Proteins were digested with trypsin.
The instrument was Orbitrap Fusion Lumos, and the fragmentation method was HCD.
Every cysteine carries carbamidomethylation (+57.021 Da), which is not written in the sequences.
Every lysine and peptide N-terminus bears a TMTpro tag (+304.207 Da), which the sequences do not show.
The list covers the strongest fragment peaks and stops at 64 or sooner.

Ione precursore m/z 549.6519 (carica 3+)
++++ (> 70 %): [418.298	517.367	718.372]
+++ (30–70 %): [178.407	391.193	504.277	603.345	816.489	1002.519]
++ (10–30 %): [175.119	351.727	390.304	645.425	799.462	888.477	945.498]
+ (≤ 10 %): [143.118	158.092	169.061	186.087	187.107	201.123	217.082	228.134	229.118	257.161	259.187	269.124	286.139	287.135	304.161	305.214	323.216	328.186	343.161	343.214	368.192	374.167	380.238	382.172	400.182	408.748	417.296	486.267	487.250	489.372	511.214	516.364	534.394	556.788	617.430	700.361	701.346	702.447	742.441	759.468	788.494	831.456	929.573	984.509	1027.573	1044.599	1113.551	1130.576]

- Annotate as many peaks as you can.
  175.119 -> y1 +R, 304.161 -> y2 +E, 391.193 -> y3 +S, 504.277 -> y4 +L, 603.345 -> y5 +V, 718.372 -> y6 +D, 831.456 -> y7 +L, 888.477 -> y8 +G, 945.498 -> y9 +G, 1002.519 -> y10 +G, 1130.576 -> y11 +Q, 418.298 -> b1 +L, 517.367 -> b2 +V, 645.425 -> b3 +Q, 702.447 -> b4 +G, 759.468 -> b5 +G, 816.489 -> b6 +G, 929.573 -> b7 +L, 1044.599 -> b8 +D, 158.092 -> y1-NH3, 287.135 -> y2-NH3, 374.167 -> y3-NH3, 486.267 -> y4-H2O, 487.250 -> y4-NH3, 700.361 -> y6-H2O, 701.346 -> y6-NH3, 984.509 -> y10-H2O, 1113.551 -> y11-NH3, 556.788 -> y11-H2O²⁺, 742.441 -> b5-NH3, 799.462 -> b6-NH3, 1027.573 -> b8-NH3, 390.304 -> a1, 489.372 -> a2, 617.430 -> a3, 788.494 -> a6, 186.087 -> internal QG, 201.123 -> internal LS, 217.082 -> internal SE, 228.134 -> internal VQ, 229.118 -> internal LD, 286.139 -> internal GLD, 328.186 -> internal LDV, 343.161 -> internal GGLD, 305.214 -> whole tag

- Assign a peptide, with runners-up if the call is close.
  {"LVQGGGLDVLSER": 0.99}